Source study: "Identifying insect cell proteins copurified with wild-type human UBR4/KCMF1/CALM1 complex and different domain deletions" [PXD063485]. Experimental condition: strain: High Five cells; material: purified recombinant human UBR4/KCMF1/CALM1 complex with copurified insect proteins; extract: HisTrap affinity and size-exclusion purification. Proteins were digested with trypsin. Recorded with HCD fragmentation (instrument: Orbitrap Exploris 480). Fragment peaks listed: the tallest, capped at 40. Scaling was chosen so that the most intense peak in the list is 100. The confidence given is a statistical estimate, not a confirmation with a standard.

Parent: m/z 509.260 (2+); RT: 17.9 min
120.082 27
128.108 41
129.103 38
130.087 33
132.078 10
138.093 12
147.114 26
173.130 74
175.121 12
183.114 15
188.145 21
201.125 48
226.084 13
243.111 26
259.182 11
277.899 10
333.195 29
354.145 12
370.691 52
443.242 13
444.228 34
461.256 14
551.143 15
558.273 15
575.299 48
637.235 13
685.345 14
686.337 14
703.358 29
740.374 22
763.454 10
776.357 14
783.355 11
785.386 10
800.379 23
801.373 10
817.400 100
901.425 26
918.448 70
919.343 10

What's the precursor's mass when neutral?
The value is 1016.505 Da, the product of (m/z − 1.00728) and 2.

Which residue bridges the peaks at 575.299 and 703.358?
The match is glutamine (Q): gap 128.059, residue mass 128.059.

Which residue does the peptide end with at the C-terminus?
Lysine, written K.

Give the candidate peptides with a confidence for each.
VTNQNQWK (confident, 99%)

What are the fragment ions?
mz,ion
817.40,y_6
173.13,a_2
918.45,y_7
575.30,y_4
201.13,b_2
129.10,y_1-H2O
444.23,y_3-NH3
130.09,y_1-NH3
333.20,y_2
703.36,y_5
147.11,y_1
901.43,y_7-NH3
243.11,internal NQ
800.38,y_6-NH3
558.27,y_4-NH3
183.11,b_2-H2O
686.34,y_5-NH3
461.26,y_3
443.24,y_3-H2O